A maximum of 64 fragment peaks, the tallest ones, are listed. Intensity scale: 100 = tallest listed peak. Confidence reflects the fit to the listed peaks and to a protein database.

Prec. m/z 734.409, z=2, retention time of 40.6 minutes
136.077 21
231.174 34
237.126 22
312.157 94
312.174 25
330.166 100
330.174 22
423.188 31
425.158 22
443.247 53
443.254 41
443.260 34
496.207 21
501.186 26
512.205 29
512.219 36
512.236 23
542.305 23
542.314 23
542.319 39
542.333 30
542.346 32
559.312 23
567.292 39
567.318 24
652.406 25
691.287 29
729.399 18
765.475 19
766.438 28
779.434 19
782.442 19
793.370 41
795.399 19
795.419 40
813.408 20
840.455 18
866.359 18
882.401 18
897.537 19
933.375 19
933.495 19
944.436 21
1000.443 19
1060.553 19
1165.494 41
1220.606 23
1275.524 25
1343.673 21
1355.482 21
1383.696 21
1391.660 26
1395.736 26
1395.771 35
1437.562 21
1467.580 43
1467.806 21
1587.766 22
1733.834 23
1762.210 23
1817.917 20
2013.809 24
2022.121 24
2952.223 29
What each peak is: 231.17 is y(2) +VL | 813.41 is y(8) | 330.17 is b(3) +DTI | 443.25 is b(4) +L | 542.32 is b(5) +V | 795.40 is y(8)-18 | 312.16 is b(3)-18 | 1220.61 is b(12)-17 | 1467.81 is prec | 567.29 is int(PNNAAV)
Sequence: DTILVIDPNNAAVL (0.90)
Calculated mass: 1466.7981 Da
Intensity explained: 24%
Backbone bonds with an ion: 5 of 13
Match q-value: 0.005
From protein: Peptidyl-glycine alpha-amidating monooxygenase (PAM, P19021)

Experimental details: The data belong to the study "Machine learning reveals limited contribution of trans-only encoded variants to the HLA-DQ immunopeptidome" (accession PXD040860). Sample source (organism): Homo sapiens. The sample: run type: fraction series; strain: IHW09090; material: HLA-homozygous B lymphoblastoid cells; medium: RPMI with 15% fetal bovine serum and sodium pyruvate; extract: HLA-DQ-bound peptides (SPVL3 antibody affinity eluate); fraction: RP-HPLC fraction 25. Peptides analyzed as is, no protease digest. Acquisition instrument: TripleTOF 5600.